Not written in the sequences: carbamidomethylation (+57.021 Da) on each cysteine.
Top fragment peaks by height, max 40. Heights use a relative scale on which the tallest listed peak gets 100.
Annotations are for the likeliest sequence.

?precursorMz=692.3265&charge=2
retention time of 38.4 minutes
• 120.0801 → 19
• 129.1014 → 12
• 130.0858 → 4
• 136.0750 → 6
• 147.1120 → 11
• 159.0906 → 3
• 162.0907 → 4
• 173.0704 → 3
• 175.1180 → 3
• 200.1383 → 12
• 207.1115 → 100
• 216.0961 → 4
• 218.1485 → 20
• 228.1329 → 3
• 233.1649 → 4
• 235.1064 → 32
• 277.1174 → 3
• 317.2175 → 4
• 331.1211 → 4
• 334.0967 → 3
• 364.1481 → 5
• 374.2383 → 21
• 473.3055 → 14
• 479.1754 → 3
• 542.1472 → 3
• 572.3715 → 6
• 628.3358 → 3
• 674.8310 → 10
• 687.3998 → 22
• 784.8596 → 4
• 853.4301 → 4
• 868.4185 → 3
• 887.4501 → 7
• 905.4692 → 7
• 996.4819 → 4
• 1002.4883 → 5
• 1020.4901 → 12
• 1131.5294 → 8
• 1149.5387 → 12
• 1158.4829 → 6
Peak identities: 147.1120: y1+ +K; 218.1485: y2+ +A; 317.2175: y3+ +V; 374.2383: y4+ +G; 473.3055: y5+ +V; 572.3715: y6+ +V; 687.3998: y7+ +D; 905.4692: y8+ +W(+31.99); 1020.4901: y9+ +D; 1149.5387: y10+ +E; 235.1064: b2+ +SF; 364.1481: b3+ +E; 479.1754: b4+ +D; 129.1014: y1-H2O+; 130.0858: y1-NH3+; 200.1383: y2-H2O+; 887.4501: y8-H2O+; 1002.4883: y9-H2O+; 1131.5294: y10-H2O+; 207.1115: a2+; 228.1329: internal GVA; 277.1174: internal FE; 120.0801: immonium F; 159.0906: immonium W
Leading candidate: SFEDW(+31.99)DVVGVAK - 90%
Source protein: Guanyl-specific ribonuclease pgl-1 (pgl-1, Q9TZQ3); Position in protein: 325-336; Taxon: Caenorhabditis elegans; Neutral mass: 1382.638 Da

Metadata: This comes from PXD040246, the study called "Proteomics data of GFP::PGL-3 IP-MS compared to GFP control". In terms of species, the sample is from Caenorhabditis elegans. Experimental condition: material: embryos; treatment: heat stress (26 °C); extract: GFP-Trap immunoprecipitation. Proteolytic enzyme: trypsin. Instrument = Orbitrap Exploris 480; fragmentation = HCD.